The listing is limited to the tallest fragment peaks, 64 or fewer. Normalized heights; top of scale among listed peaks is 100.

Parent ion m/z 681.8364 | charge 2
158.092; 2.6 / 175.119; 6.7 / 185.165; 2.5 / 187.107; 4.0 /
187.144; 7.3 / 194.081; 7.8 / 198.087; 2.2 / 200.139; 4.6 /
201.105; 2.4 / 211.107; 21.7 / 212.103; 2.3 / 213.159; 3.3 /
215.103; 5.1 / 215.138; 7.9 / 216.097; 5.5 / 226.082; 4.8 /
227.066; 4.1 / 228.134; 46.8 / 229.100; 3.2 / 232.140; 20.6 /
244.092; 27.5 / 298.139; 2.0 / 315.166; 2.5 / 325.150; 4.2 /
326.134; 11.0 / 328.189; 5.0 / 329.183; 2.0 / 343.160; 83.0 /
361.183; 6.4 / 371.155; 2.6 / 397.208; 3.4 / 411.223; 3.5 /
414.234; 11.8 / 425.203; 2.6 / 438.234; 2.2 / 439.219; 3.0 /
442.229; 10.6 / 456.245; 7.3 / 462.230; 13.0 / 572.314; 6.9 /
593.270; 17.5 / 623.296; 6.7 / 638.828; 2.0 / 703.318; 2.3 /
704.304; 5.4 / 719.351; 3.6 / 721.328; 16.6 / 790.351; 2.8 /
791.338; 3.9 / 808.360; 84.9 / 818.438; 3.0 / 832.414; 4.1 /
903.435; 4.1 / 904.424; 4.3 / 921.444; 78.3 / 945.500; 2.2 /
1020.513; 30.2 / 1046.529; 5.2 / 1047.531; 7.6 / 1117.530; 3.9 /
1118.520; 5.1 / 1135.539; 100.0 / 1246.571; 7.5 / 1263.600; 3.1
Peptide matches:
1. VQDVLSQMTEGR: near certain, 99%
Mass error: -2.0 ppm
Share of listed intensity explained: 88%
Bond coverage: 11 of 11
Organism: Ruegeria pomeroyi
Observed mass: 1361.658 Da
Order taken from the database: none
Peak identities: 175.119 = y1; 232.140 = y2; 361.183 = y3; 462.230 = y4; 593.270 = y5; 721.328 = y6; 808.360 = y7; 921.444 = y8; 1020.513 = y9; 1135.539 = y10; 1263.600 = y11; 228.134 = b2; 343.160 = b3; 442.229 = b4; 158.092 = y1-NH3; 703.318 = y6-H2O; 704.304 = y6-NH3; 790.351 = y7-H2O; 791.338 = y7-NH3; 903.435 = y8-H2O; 904.424 = y8-NH3; 1117.530 = y10-H2O; 1118.520 = y10-NH3; 1246.571 = y11-NH3; 623.296 = y11-H2O++; 211.107 = b2-NH3; 325.150 = b3-H2O; 326.134 = b3-NH3; 425.203 = b4-NH3; 200.139 = a2; 315.166 = a3; 414.234 = a4; 185.165 = VL-CO internal; 187.107 = DV-CO internal; 198.087 = SQ-H2O internal; 213.159 = VL internal; 215.103 = DV internal; 216.097 = SQ internal; 244.092 = QD internal; 328.189 = DVL internal; 329.183 = LSQ internal; 456.245 = QDVL internal

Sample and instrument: The study covers Alteromonas macleodii and Ruegeria pomeroyi DSS-3. The sample: strain: DSS-3; material: cells; medium: acetate. Cleavage enzyme: trypsin. The data come from Orbitrap Fusion.